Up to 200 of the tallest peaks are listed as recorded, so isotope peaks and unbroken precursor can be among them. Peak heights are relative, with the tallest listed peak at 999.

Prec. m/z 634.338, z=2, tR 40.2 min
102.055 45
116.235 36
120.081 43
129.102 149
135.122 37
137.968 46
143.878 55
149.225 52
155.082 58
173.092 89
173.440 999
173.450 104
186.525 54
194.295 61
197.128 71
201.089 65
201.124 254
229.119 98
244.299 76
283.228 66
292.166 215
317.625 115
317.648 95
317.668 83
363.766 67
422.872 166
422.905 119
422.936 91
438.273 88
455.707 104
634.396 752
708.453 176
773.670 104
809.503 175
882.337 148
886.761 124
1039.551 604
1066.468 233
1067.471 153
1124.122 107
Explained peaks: 708.453: y6; 809.503: y7 +T; 1039.551: y9 +DD; 229.119: b2 +VE; 455.707: b8++; 201.124: a2; 102.055: imm. E
Peptide call: VEDDTGHRIII
Match confidence: probable, 90%
PTMs: none; Chemical formula: C54H90N16O19; Calculated monoisotopic mass: 1266.6568 Da; Matched intensity: 24%; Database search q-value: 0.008; Source protein: Stalled ribosome sensor GCN1 (GCN1, Q92616); Organism: Homo sapiens; Neutral mass: 1266.661 Da; Order not shown by the fragments: V1-E2, G6-R8

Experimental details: Source species: Homo sapiens. The analysis was done without digesting the sample with a protease. The measurements were made on Orbitrap Fusion.